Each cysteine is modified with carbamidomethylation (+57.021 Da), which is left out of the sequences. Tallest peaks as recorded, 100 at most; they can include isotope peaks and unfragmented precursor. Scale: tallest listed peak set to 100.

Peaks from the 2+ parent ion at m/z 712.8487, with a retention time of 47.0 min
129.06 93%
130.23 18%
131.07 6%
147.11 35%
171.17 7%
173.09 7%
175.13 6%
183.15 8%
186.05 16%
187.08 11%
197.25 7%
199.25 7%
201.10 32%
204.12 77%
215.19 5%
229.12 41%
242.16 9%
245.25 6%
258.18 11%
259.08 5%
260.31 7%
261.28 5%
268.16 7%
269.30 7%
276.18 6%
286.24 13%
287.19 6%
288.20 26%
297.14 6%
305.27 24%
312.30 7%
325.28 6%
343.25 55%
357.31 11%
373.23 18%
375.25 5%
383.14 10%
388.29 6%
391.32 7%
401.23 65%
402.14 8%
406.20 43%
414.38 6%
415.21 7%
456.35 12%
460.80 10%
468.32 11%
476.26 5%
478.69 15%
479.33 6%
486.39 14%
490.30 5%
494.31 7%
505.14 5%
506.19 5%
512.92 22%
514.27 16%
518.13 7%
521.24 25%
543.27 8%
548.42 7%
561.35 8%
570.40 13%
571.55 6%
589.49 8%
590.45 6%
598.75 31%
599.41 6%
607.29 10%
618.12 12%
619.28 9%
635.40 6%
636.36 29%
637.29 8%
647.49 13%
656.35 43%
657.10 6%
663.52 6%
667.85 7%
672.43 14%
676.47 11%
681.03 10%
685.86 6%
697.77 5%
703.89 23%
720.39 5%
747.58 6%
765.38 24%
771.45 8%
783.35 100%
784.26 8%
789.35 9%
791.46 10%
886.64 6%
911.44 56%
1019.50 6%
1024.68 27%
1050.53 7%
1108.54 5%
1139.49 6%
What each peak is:
129.06	y1-H2O
147.11	y1
186.05	y2-H2O
201.10	a2
204.12	y2
229.12	b2
258.18	a3
268.16	b3-H2O
286.24	b3
288.20	y3-NH3
305.27	y3
373.23	a4
383.14	b4-H2O
388.29	y4-H2O
401.23	b4
402.14	b4 isotope
406.20	y4
456.35	y8++
512.92	y9++
514.27	b5
521.24	y5
570.40	y10++
598.75	y11++
636.36	y6
637.29	y6 isotope
647.49	y12-H2O++
656.35	y12++
703.89	prec-H2O++
765.38	y7-H2O
771.45	b7-H2O
783.35	y7
784.26	y7 isotope
789.35	b7
911.44	y8
1019.50	b9
1024.68	y9
1139.49	y10
Top hit: IDGDLKFDDTTGK (99%)
Modified residues: none; Chemical formula: C61H97N15O24; Calculated mass: 1423.6831 Da; Error: -0.2 ppm; Backbone bonds with an ion: 12 of 12; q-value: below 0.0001; Precursor neutral mass: 1423.683 Da

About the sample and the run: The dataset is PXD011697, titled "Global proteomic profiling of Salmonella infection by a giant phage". Species sampled: Salmonella phage SPN3US. The protease used was trypsin. Mass spectrometer: Orbitrap Fusion Lumos. Low-resolution MS/MS; allow 0.5 m/z on fragment masses.